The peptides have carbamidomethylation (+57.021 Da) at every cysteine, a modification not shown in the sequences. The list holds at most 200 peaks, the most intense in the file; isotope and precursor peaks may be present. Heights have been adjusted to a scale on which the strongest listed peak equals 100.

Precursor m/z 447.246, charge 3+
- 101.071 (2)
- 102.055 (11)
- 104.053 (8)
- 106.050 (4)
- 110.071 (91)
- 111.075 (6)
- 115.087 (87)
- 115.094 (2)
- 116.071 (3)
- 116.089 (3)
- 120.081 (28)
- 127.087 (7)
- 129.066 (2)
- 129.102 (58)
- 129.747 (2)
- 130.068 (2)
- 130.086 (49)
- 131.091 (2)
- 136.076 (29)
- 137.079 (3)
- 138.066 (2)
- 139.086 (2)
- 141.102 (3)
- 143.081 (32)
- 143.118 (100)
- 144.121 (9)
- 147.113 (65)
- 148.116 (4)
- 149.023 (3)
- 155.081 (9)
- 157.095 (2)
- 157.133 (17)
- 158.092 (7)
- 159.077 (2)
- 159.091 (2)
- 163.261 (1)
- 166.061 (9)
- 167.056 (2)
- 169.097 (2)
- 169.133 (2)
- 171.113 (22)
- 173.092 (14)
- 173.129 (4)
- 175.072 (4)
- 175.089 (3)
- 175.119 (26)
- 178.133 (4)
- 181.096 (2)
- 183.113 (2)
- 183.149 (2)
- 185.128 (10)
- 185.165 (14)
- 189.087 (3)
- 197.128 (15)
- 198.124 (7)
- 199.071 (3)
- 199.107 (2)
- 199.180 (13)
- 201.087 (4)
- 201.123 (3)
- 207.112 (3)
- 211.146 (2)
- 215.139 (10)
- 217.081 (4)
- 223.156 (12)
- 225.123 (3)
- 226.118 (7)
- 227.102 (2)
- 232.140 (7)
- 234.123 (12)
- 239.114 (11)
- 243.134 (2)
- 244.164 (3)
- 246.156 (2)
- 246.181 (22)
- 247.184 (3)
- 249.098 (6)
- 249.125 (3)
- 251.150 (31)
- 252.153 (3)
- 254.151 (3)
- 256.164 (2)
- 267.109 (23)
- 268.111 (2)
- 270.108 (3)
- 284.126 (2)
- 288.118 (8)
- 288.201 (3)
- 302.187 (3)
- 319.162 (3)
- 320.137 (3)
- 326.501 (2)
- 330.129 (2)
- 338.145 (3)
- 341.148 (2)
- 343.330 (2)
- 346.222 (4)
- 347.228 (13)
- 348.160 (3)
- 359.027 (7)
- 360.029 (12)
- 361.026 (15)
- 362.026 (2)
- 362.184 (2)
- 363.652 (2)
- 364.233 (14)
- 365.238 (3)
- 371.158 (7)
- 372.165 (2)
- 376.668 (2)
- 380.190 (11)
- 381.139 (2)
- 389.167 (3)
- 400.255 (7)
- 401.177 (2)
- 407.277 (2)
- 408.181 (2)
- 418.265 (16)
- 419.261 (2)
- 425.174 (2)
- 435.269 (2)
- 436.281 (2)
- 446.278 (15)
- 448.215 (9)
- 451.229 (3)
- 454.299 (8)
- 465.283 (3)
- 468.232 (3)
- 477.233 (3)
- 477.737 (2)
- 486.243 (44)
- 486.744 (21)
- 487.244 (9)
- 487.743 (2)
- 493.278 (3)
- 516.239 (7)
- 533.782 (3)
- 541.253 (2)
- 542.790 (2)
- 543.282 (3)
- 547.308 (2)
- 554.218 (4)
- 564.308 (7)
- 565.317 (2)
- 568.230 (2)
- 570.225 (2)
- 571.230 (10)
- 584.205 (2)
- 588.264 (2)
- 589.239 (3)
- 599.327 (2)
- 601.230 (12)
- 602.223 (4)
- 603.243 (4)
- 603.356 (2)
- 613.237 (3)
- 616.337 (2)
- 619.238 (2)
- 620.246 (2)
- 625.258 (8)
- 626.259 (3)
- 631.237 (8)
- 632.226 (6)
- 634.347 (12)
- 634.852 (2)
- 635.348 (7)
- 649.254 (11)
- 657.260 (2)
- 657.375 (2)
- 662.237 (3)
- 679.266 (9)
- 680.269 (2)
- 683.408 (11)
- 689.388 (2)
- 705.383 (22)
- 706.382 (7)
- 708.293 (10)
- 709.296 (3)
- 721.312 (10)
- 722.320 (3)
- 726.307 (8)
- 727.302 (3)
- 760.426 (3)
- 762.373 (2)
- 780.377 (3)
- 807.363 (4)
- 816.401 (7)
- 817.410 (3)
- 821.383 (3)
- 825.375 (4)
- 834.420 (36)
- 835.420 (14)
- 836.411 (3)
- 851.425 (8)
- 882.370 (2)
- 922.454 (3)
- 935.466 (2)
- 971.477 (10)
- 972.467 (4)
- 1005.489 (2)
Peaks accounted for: [(147.113, "y1 +K"), (246.181, "y2 +V"), (347.228, "y3 +T"), (418.265, "y4 +A"), (547.308, "y5 +E"), (705.383, "y7 +AS"), (834.420, "y8 +E"), (971.477, "y9 +H"), (486.243, "y9^2"), (542.790, "y10^2 +L"), (599.327, "y11^2 +L"), (143.081, "b2 +AA"), (256.164, "b3 +L"), (922.454, "b9"), (129.102, "y1-H2O"), (130.086, "y1-NH3"), (400.255, "y4-H2O"), (201.123, "y4-NH3^2"), (816.401, "y8-H2O"), (477.233, "y9-H2O^2"), (533.782, "y10-H2O^2"), (115.087, "a2"), (270.108, "int. EAS-H2O"), (288.118, "int. EAS"), (320.137, "int. HEA-H2O"), (338.145, "int. HEA"), (362.184, "int. LHE-H2O"), (364.233, "int. LLH"), (380.190, "int. LHE"), (389.167, "int. SEAT"), (425.174, "int. HEAS"), (435.269, "int. ALLH"), (451.229, "int. LHEA"), (493.278, "int. LLHE"), (102.055, "Imm-E"), (110.071, "Imm-H"), (111.075, "Imm-H M+1"), (116.089, "a2 M+1"), (131.091, "y1-NH3 M+1"), (148.116, "y1 M+1"), (247.184, "y2 M+1"), (365.238, "int. LLH M+1"), (477.737, "y9-H2O^2 M+1"), (486.744, "y9^2 M+1"), (487.244, "y9^2 M+2"), (487.743, "y9^2 M+3"), (706.382, "y7 M+1"), (817.410, "y8-H2O M+1"), (835.420, "y8 M+1")]
Likeliest peptide: AALLHEASEATVK - almost certain
Modified residues: none; Molecular formula: C58H98N16O20; Matched intensity: 44%; Cleavages seen: 10 of 12; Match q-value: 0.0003; Order taken from the database: A7-S8

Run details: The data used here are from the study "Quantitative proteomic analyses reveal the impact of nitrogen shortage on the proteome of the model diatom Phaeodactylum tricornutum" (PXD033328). organism=Phaeodactylum tricornutum. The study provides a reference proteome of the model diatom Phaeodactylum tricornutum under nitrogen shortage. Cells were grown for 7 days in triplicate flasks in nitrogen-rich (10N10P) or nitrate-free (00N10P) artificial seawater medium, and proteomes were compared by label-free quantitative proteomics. Recorded for this sample: strain: Pt1 CCMP2561; material: cells; time: 7 days. The protein sample was treated with trypsin for digestion. The peptide ions were fragmented by HCD; the mass spectrometer was Q Exactive HF.